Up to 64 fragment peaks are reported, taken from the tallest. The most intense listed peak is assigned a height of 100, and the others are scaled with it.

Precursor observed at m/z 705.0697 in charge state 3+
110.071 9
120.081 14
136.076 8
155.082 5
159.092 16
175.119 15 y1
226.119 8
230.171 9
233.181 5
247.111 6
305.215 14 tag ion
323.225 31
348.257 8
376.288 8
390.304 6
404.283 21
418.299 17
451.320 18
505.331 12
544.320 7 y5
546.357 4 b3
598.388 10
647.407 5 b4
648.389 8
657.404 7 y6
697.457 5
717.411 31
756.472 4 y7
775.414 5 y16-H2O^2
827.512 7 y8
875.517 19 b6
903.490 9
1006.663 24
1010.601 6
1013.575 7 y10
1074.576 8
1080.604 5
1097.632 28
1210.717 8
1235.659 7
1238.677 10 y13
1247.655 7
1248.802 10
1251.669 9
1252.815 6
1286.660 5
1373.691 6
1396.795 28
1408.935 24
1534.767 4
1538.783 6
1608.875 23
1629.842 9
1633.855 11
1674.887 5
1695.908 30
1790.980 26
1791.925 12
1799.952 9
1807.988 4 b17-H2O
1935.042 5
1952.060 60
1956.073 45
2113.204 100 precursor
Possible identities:
* (tmtpro)-GALTLDPGAGEAVLGAQLR - 0.90
Modified residues: a TMTpro tag on the N-terminus; Chemical formula: C86[13C]7H158N24[15N]2O29; Monoisotopic mass: 2112.1864 Da; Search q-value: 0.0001; Protein's organism: Rattus norvegicus; Measured neutral mass: 2112.187 Da; Order taken from the database: G1-L3, L5-D6, P7-A9, G10-E11, G15-L18

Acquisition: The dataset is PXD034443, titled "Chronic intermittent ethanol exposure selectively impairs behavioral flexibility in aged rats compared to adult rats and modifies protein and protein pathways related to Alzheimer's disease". The origin of the sample is Rattus norvegicus. Experimental condition: material: hippocampus; time: aged (70 weeks old at start); tmt mix: ethanol gavage and water gavage rats; fraction: 3. The peptides come from proteins digested with trypsin. Note that the instrument was Q Exactive HF.